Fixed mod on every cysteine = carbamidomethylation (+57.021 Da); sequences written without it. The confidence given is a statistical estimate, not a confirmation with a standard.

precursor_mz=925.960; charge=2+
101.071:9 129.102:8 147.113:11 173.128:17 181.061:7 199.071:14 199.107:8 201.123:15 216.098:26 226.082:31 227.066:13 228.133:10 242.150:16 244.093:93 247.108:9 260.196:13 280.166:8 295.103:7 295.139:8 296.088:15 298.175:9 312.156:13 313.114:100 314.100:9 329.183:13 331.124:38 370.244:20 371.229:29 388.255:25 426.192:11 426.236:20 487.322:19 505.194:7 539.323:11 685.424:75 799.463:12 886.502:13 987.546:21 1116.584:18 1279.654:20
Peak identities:
147.113 → y1
260.196 → y2
388.255 → y3
487.322 → y4
685.424 → y6
799.463 → y7
886.502 → y8
987.546 → y9
1116.584 → y10
1279.654 → y11
244.093 → b2
331.124 → b3
129.102 → y1-H2O
370.244 → y3-H2O
371.229 → y3-NH3
226.082 → b2-H2O
227.066 → b2-NH3
313.114 → b3-H2O
314.100 → b3-NH3
216.098 → a2
173.128 → SL-CO internal
199.107 → PT internal
201.123 → SL internal
228.133 → VQ internal
242.150 → LQ internal
280.166 → PTV-H2O internal
298.175 → PTV internal
329.183 → SLQ internal
426.236 → PTVQ internal
101.071 → imm Q
Suggested sequence: NESLQYETSNPTVQLK
Reliability: high, 99%
PTMs: none | Formula: C79H127N21O30 | Theoretical neutral mass: 1849.9058 Da | Residues whose order the peaks leave open: N1-E2, L4-Q5, P11-T12

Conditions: Conditions of this sample: run type: standard. Fragmentation was carried out by HCD. Material: synthetic peptides.